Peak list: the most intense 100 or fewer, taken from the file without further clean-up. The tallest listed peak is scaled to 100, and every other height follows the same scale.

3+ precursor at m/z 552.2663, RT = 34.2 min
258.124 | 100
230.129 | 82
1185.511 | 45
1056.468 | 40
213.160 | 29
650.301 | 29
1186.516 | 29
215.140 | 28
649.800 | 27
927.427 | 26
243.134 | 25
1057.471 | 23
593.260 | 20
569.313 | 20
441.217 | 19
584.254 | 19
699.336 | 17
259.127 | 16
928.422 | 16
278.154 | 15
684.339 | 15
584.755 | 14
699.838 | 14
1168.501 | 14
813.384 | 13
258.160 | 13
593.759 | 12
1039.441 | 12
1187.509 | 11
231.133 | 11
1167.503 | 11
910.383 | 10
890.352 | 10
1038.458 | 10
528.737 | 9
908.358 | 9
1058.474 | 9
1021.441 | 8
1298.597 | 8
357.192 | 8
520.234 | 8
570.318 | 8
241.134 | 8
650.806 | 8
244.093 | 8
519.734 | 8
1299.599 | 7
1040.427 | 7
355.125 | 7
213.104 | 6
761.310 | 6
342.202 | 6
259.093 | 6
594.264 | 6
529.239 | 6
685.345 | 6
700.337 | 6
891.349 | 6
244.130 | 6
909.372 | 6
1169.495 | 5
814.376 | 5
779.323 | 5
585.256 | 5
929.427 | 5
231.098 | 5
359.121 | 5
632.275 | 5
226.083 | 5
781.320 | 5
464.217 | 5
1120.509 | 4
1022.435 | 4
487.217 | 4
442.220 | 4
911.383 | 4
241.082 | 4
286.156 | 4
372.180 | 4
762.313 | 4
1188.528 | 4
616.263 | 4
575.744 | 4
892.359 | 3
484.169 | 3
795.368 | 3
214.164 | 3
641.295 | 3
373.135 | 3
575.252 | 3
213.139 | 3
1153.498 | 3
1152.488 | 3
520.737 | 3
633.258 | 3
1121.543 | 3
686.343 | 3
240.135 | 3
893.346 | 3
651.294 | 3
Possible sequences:
#1 AWVLEENEDKYMK (99%)
Mods: none | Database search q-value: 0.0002 | Taxon: Galleria mellonella | Order not shown by the fragments: A1-W2, M12-K13
Identified fragments: 213.160 (int(VL)), 214.164 (int(VL) 13C), 215.140 (int(LE-CO)), 226.083 (int(EN-H2O)), 230.129 (a2), 231.098 (int(EE-CO)), 231.133 (a2 13C), 241.082 (int(EE-H2O)), 243.134 (int(LE)), 244.093 (int(EN)), 244.130 (int(DK)), 258.124 (b2), 258.160 (int(WV-CO)), 259.093 (int(EE)), 259.127 (b2 13C), 278.154 (y2), 286.156 (int(WV)), 342.202 (int(VLE)), 355.125 (int(EEN-H2O)), 357.192 (b3), 359.121 (int(NED)), 372.180 (int(LEE)), 373.135 (int(EEN)), 441.217 (y3), 442.220 (y3 13C), 464.217 (y7++), 487.217 (int(NEDK)), 519.734 (y8-H2O++), 520.234 (y8-H2O++ 13C), 520.737 (y8-H2O++ 13C2), 528.737 (y8++), 529.239 (y8++ 13C), 569.313 (y4), 570.318 (y4 13C), 584.254 (y9-H2O++), 584.755 (y9-H2O++ 13C), 585.256 (y9-H2O++ 13C2), 593.260 (y9++), 593.759 (y9++ 13C), 594.264 (y9++ 13C2), 649.800 (y10++), 650.301 (y10++ 13C), 650.806 (y10++ 13C2), 684.339 (y5), 685.345 (y5 13C), 686.343 (y5 13C2), 699.336 (y11++), 699.838 (y11++ 13C), 700.337 (y11++ 13C2), 795.368 (y6-H2O), 813.384 (y6), 927.427 (y7), 928.422 (y7 13C), 929.427 (y7 13C2), 1038.458 (y8-H2O), 1039.441 (y8-NH3), 1056.468 (y8), 1057.471 (y8 13C), 1058.474 (y8 13C2), 1167.503 (y9-H2O), 1168.501 (y9-H2O 13C), 1169.495 (y9-H2O 13C2), 1185.511 (y9), 1186.516 (y9 13C), 1187.509 (y9 13C2), 1298.597 (y10), 1299.599 (y10 13C)

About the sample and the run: Organism: Galleria mellonella. Recorded for this sample: material: saliva; time: larva; medium: beeswax. Protein cleavage by trypsin. The experiment used Q Exactive HF as its mass spectrometer.